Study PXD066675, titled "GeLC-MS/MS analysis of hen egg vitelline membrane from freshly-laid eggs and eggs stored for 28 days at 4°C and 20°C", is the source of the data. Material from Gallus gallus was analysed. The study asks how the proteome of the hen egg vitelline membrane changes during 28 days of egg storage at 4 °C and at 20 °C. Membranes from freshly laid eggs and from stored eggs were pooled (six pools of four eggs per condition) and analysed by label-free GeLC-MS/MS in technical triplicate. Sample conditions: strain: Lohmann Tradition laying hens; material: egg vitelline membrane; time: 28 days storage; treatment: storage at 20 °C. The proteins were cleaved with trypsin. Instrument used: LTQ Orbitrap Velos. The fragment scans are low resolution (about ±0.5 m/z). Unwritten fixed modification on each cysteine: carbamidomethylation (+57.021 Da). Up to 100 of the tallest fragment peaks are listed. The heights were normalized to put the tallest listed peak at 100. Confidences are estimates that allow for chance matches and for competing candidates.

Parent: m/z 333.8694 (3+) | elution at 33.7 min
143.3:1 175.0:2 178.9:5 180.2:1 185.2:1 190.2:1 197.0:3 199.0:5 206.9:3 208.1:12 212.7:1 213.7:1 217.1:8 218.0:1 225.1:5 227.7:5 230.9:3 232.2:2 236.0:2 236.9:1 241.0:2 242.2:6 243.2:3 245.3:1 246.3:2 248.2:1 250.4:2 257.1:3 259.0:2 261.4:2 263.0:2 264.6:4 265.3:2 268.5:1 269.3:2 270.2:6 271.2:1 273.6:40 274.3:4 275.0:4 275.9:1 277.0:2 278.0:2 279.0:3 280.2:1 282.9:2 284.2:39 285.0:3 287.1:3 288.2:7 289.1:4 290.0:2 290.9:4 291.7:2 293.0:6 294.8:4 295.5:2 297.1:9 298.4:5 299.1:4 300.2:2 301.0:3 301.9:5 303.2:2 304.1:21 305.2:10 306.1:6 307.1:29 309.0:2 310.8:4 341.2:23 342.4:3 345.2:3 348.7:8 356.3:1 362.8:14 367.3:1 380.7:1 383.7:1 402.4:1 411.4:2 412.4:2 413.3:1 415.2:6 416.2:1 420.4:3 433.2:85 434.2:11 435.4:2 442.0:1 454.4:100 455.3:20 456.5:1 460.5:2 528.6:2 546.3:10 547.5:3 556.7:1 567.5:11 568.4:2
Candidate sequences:
#1 RLALLEER, probability 0.98
PTMs: none | Formula: C43H78N14O13 | Mass error: -0.9 ppm | Matched intensity: 58% | Backbone bonds with an ion: 5 of 7 | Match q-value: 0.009 | Species: Gallus gallus | Residues whose order the peaks leave open: R1-L2, E7-R8
Peak assignments: a2 at 242.2, b2 at 270.2, y4²⁺ at 273.6, b5²⁺ at 284.2, y2 at 304.1, b3 at 341.2, y3-H2O at 415.2, y3-H2O isotope at 416.2, y3 at 433.2, y3 isotope at 434.2, b4 at 454.4, b4 isotope at 455.3, y4 at 546.3, y4 isotope at 547.5, b5 at 567.5, b5 isotope at 568.4